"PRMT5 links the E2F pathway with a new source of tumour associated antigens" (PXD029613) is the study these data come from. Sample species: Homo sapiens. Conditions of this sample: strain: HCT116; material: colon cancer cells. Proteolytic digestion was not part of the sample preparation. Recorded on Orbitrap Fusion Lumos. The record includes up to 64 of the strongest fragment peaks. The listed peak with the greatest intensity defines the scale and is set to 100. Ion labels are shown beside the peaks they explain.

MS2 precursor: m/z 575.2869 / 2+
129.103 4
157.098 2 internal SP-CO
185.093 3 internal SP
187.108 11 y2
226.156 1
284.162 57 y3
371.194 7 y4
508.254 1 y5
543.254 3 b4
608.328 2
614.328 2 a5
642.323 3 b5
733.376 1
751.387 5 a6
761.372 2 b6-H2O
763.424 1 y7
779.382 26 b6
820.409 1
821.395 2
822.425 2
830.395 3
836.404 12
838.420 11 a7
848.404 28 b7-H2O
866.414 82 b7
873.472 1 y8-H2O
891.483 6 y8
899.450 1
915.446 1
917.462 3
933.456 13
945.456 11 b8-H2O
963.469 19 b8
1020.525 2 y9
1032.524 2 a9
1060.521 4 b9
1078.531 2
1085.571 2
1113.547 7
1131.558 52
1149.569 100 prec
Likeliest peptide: EEQRVHSPPA
Posterior probability: 99%
Alternatives: nothing close
Mods: none | Formula: C48H76N16O17 | Theoretical neutral mass: 1148.5574 Da | Share of listed intensity explained: 78% | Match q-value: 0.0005 | Protein match: Mini-chromosome maintenance complex-binding protein (MCMBP, Q9BTE3) | Location: 292-301 | Measured neutral mass: 1148.559 Da